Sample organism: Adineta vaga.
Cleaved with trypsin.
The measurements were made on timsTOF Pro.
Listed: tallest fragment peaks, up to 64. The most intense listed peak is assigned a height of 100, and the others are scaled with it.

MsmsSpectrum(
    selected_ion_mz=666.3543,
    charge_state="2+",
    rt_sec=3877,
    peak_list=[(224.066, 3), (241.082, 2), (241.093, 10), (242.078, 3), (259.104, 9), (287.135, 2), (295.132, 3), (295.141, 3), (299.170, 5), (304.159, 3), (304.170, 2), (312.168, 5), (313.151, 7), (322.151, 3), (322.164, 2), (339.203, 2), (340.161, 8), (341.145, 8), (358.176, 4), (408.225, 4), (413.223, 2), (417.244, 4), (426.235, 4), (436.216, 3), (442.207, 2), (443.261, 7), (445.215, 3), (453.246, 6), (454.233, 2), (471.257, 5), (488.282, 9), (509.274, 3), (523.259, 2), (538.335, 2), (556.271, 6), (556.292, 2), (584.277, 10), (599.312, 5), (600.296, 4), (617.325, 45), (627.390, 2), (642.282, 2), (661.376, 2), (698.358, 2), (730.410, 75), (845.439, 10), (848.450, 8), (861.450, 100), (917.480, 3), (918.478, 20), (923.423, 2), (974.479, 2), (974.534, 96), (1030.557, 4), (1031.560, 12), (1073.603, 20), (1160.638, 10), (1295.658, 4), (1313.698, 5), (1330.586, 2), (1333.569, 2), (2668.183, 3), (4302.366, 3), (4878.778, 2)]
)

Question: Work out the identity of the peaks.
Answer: 241.093 -> b3-18 | 242.078 -> b3-17 | 259.104 -> b3 | 287.135 -> y2-17 | 304.159 -> y2 | 340.161 -> b4-18 | 341.145 -> b4-17 | 358.176 -> b4 | 417.244 -> y3 | 443.261 -> a5 | 445.215 -> MIEA internal | 453.246 -> b5-18 | 454.233 -> b5-17 | 471.257 -> b5 | 488.282 -> y4 | 599.312 -> y5-18 | 600.296 -> y5-17 | 617.325 -> y5 | 698.358 -> b7-17 | 730.410 -> y6 | 861.450 -> y7 | 974.534 -> y8 | 1073.603 -> y9 | 1160.638 -> y10

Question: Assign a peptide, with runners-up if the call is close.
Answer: GNSVLMIEALER - 0.99

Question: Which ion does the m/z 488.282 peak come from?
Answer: The ion y4 gives the peak at m/z 488.282; it corresponds to the last 4 residues (ALER), charge 1+.

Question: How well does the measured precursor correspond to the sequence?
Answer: Against the calculated m/z of 666.3530, the error is +1.9 ppm.